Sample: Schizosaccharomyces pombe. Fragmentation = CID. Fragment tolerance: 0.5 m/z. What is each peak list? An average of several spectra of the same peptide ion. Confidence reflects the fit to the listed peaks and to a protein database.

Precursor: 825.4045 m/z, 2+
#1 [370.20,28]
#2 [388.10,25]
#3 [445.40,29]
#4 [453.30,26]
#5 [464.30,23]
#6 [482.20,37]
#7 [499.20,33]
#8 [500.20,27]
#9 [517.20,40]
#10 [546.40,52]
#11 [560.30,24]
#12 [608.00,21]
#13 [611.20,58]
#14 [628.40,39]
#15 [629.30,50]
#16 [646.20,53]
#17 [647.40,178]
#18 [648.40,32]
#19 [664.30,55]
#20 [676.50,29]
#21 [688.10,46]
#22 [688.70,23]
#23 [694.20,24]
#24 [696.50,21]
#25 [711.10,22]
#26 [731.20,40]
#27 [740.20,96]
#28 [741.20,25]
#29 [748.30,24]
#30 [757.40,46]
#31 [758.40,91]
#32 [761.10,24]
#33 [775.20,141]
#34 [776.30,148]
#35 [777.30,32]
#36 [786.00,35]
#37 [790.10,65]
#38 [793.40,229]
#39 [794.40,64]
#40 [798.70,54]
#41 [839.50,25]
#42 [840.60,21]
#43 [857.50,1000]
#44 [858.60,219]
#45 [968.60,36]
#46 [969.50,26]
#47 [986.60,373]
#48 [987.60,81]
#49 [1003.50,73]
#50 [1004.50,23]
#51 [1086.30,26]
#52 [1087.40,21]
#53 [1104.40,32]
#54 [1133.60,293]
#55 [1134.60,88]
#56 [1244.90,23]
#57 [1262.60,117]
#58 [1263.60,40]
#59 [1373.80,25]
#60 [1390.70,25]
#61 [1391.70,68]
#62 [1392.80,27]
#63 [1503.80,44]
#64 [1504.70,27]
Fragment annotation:
370.20,b4-H2O
388.10,b4
445.40,y4
499.20,b5-H2O
517.20,b5
546.40,y5
629.30,y6-H2O
646.20,b6-H2O
647.40,y6
648.40,y6 13C
664.30,b6
696.50,y12++
740.20,y13++
775.20,b7-H2O
776.30,b7-NH3
777.30,b7-NH3 13C
793.40,b7
794.40,b7 13C
839.50,y8-H2O
857.50,y8
858.60,y8 13C
968.60,y9-H2O
986.60,y9
987.60,y9 13C
1003.50,b9
1004.50,b9 13C
1104.40,b10
1133.60,y10
1134.60,y10 13C
1262.60,y11
1263.60,y11 13C
1390.70,b13
1391.70,y12
1392.80,y12 13C
1503.80,b14
1504.70,b14 13C
Ranked matches: {"NGSEEFEPITTNALK": "confident"}
Mods: none; Chemical formula: C71H112N18O27; Intensity explained: 80%; From protein: Probable asparagine--tRNA ligase, cytoplasmic (nrs1, O94567)